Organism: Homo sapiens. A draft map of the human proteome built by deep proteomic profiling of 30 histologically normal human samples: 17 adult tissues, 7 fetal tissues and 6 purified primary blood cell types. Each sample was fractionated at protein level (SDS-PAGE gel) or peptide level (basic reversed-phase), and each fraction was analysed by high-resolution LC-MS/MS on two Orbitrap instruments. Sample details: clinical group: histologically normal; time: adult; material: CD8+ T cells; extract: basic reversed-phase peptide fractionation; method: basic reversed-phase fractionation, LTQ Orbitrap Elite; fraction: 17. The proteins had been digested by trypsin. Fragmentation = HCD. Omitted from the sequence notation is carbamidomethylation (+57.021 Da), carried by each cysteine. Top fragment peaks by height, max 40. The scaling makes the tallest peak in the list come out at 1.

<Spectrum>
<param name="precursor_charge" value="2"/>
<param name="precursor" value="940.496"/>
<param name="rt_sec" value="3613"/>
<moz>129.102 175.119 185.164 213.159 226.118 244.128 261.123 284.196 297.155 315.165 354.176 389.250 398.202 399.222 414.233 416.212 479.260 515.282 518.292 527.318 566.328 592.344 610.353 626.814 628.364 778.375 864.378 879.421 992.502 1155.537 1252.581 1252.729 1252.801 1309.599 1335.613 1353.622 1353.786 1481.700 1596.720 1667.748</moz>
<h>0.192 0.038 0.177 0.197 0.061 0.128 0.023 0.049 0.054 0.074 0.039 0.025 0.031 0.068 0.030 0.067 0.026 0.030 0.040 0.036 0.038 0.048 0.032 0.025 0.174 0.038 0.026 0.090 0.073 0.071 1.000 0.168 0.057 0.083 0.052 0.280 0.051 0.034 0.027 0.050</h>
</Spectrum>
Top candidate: IVADKTPYLTMEEITR
Match probability: 0.99
Formula: C83H138N20O27S; Calculated monoisotopic mass: 1878.9761 Da; Protein: Protein THEMIS (THEMIS, Q8N1K5); Residues: 88-103; Precursor neutral mass: 1878.977 Da
Peak assignments:
175.119,y1
185.164,a2
213.159,b2
284.196,b3
315.165,internal ADK
389.250,y3
399.222,b4
414.233,internal VADK
416.212,internal ADKT
518.292,y4
527.318,b5
610.353,b6-H2O
626.814,y10 2+
628.364,b6
778.375,y6
879.421,y7
992.502,y8